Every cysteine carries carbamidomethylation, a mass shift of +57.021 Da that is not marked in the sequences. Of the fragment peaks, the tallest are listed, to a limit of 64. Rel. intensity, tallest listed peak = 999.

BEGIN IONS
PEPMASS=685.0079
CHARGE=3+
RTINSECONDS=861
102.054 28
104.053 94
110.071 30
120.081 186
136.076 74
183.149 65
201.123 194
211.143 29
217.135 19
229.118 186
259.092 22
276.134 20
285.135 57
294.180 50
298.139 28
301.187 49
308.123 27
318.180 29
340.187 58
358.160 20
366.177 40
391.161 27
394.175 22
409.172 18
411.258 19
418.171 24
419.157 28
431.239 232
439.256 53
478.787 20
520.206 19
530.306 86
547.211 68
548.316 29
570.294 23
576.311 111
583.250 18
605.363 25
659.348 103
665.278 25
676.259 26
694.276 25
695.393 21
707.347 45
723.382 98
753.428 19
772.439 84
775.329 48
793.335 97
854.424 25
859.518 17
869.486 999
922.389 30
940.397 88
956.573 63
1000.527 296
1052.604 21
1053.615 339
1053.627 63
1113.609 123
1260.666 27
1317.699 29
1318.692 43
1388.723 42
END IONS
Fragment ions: [(869.486, "y7"), (1000.527, "y8"), (431.239, "y3"), (201.123, "a2"), (120.081, "imm(F)"), (229.118, "b2"), (1113.609, "y9"), (576.311, "internal-PIEVH"), (659.348, "y5"), (723.382, "internal-PIEVHF"), (793.335, "b8"), (104.053, "imm(M)"), (940.397, "b9"), (530.306, "y4"), (772.439, "y6"), (136.076, "imm(Y)"), (183.149, "internal-PI-CO"), (340.187, "internal-PIE"), (285.135, "internal-HF"), (439.256, "internal-PIEV"), (294.180, "y2"), (775.329, "b8-H2O"), (1318.692, "y11 13C"), (1388.723, "y12"), (366.177, "internal-EVH"), (110.071, "imm(H)"), (922.389, "b9-H2O"), (318.180, "internal-GFI"), (211.143, "internal-PI"), (1317.699, "y11"), (102.054, "imm(E)"), (1260.666, "y10"), (308.123, "internal-SGY"), (665.278, "b6"), (259.092, "internal-EE"), (358.160, "b3"), (276.134, "internal-AGF")]
Peptide call: VEESGYAGFIMPIEVHFK (99%)
Modifications: none; Precursor mass error: -0.4 ppm; Cleavages seen: 13 of 17; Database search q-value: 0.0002; Measured neutral mass: 2052.002 Da; Order taken from the database: V1-E2, S4-Y6, F17-K18

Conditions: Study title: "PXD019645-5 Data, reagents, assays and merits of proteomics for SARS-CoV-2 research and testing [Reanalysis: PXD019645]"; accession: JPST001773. enzyme=trypsin. The instrument in this experiment was Orbitrap Fusion Lumos.